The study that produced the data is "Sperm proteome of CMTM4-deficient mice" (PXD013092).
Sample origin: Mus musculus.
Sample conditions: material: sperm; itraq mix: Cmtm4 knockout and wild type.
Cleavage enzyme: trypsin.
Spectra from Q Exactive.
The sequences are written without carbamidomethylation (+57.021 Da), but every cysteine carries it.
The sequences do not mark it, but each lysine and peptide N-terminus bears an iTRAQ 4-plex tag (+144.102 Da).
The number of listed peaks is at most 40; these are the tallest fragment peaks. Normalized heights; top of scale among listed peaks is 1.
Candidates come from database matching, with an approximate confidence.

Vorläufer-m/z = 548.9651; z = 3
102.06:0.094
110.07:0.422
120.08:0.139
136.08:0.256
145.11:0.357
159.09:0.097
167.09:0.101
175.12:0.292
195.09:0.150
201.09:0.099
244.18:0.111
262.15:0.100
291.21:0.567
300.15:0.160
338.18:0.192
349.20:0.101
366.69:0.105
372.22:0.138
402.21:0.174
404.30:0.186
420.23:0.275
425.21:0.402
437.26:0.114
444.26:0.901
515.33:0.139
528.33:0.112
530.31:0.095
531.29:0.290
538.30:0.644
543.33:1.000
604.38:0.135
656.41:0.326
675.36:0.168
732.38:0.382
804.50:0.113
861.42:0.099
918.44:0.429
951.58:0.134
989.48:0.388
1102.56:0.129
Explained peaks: 175.12: y1 +R | 262.15: y2 +S | 425.21: y3 +Y | 538.30: y4 +L | 675.36: y5 +H | 338.18: y5^2+ | 732.38: y6 +G | 366.69: y6^2+ | 861.42: y7 +E | 918.44: y8 +G | 989.48: y9 +A | 1102.56: y10 +L | 244.18: b1 +V | 444.26: b3 +AE | 543.33: b4 +V | 656.41: b5 +L | 515.33: a4 | 167.09: GH-CO internal | 195.09: GH internal | 201.09: AE internal | 300.15: AEV internal | 102.06: E immonium | 110.07: H immonium | 136.08: Y immonium | 145.11: cleaved tag
Putative peptide: VAEVLAGEGHLYSR - near certain
Modified residues: only the fixed ones | Chemical formula: C70[13C]3H117N20[15N]O22 | Calculated monoisotopic mass: 1643.8753 Da | Explained intensity: 74% | Organism: Mus musculus | Stretches of unproven order: A2-E3